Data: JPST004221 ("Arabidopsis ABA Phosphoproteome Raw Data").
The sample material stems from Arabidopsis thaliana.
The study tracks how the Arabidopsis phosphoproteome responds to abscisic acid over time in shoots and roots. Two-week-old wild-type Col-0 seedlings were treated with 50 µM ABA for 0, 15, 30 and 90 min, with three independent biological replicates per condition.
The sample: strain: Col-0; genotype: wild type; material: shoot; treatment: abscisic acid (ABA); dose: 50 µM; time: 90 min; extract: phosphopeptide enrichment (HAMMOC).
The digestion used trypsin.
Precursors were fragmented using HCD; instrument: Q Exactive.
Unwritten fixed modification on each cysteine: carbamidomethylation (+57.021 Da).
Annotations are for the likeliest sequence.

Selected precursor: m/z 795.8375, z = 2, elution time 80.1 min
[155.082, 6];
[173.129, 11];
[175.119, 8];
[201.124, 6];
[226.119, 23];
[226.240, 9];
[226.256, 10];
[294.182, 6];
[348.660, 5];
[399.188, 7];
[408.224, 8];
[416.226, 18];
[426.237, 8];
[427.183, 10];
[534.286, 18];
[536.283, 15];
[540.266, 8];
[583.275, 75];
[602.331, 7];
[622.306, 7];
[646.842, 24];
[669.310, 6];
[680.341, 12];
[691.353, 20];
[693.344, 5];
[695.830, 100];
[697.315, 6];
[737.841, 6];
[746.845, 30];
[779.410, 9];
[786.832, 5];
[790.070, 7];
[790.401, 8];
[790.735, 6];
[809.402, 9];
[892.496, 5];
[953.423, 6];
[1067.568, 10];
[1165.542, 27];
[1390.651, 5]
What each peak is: 175.119 y1; 416.226 y4; 427.183 b4; 540.266 b5; 669.310 b6; 622.306 y6-H3PO4; 693.344 y7-H3PO4; 953.423 y9-H3PO4; 399.188 a4; 746.845 prec-H3PO4++; 786.832 prec-H2O++
Proposed peptides:
  (-17.03)-QDSILEMAHS(+79.97)PGSR (99%)
Monoisotopic mass: 1589.6545 Da | Error: +3.7 ppm | Share of listed intensity explained: 20% | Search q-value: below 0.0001 | Observed mass: 1589.660 Da